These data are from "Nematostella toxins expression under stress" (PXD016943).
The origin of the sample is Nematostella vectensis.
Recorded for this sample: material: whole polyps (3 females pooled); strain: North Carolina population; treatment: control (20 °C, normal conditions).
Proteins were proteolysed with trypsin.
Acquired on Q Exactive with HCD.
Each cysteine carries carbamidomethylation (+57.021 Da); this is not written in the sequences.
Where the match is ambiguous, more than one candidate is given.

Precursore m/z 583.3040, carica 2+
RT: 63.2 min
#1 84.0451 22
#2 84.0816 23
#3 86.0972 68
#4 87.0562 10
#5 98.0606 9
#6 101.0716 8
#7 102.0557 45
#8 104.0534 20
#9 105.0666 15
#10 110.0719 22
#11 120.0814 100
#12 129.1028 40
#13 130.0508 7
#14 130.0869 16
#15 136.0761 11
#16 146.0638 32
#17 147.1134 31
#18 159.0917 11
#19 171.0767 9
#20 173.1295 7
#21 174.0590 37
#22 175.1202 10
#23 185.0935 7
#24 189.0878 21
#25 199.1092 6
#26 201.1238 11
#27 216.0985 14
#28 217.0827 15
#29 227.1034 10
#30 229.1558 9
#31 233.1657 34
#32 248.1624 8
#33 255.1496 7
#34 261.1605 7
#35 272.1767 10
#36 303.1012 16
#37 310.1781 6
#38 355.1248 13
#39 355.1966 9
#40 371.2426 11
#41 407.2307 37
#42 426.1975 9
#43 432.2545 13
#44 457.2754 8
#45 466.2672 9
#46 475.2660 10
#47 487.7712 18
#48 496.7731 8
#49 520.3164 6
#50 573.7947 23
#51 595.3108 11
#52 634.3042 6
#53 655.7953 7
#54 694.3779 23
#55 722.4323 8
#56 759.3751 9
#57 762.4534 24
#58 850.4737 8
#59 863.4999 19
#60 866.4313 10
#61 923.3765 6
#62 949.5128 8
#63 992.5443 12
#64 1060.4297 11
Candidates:
1. [Acetyl]-METGGKLPYK: high
Elemental formula: C52H84N12O16S | Calculated monoisotopic mass: 1164.5849 Da | Precursor mass error: +7.3 ppm | Intensity explained: 49% | Backbone bonds with an ion: 7 of 9 | Protein: Adenosylhomocysteinase (NEMVEDRAFT_v1g234207, A7RME1) | Species: Nematostella vectensis | Measured neutral mass: 1164.593 Da | Order taken from the database: G4-K6
Identified fragments:
m/z 86.10: imm. L/I
m/z 102.06: imm. E
m/z 129.10: y(1)-H2O
m/z 407.23: y(3)
m/z 174.06: b(1)
m/z 146.06: a(1)
m/z 147.11: y(1)
m/z 762.45: y(7)
m/z 84.08: imm. K-NH3
m/z 84.05: imm. E-H2O
m/z 104.05: imm. M
m/z 863.50: y(8)
m/z 487.77: y(9)-H2O^2
m/z 130.09: y(1)-NH3
m/z 303.10: b(2)
m/z 216.10: internal TGG
m/z 432.25: y(8)^2
m/z 992.54: y(9)
m/z 136.08: imm. Y
m/z 759.38: b(7)
m/z 496.77: y(9)^2
m/z 520.32: y(4)
m/z 310.18: y(2)